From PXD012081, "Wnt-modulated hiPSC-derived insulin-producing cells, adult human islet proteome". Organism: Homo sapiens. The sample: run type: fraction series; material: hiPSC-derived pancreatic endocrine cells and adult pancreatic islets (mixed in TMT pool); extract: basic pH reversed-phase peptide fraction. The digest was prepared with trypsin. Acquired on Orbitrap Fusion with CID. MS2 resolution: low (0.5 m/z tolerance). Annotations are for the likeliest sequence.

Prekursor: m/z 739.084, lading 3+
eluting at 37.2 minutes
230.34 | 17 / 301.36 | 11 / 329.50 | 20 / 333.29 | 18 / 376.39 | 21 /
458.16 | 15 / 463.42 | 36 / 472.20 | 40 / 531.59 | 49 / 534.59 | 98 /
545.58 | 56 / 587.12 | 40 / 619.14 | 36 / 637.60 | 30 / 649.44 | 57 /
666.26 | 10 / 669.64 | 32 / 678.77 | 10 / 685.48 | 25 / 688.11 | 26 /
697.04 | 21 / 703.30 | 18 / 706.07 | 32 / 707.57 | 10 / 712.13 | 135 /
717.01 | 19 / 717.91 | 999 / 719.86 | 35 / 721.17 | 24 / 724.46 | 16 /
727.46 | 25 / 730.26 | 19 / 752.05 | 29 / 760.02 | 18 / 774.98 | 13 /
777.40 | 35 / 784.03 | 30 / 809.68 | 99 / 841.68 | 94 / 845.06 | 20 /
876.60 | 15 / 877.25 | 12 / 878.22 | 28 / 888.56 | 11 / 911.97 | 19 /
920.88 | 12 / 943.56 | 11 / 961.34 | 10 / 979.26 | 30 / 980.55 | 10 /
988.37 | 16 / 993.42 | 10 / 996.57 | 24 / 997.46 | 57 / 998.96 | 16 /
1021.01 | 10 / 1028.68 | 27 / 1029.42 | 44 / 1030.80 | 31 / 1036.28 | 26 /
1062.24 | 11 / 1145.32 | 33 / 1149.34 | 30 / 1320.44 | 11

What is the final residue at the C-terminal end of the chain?
Residue: lysine (K).

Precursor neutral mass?
2214.230 Da, i.e. (m/z − 1.00728) × 3.

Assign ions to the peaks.
376.39 → y1 +K[+229.1629]
463.42 → y2 +S
534.59 → y3 +A
649.44 → y4 +D
777.40 → y5 +Q
637.60 → y9++
545.58 → b5++
619.14 → b6++ +M[+15.9949]
784.03 → b9++ +TTQ
841.68 → b10++ +D

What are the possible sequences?
- [+229.1629]-VK[+229.1629]QQFM[+15.9949]TTQDASK[+229.1629]	99%

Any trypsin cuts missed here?
Count: 1. Location: after K2.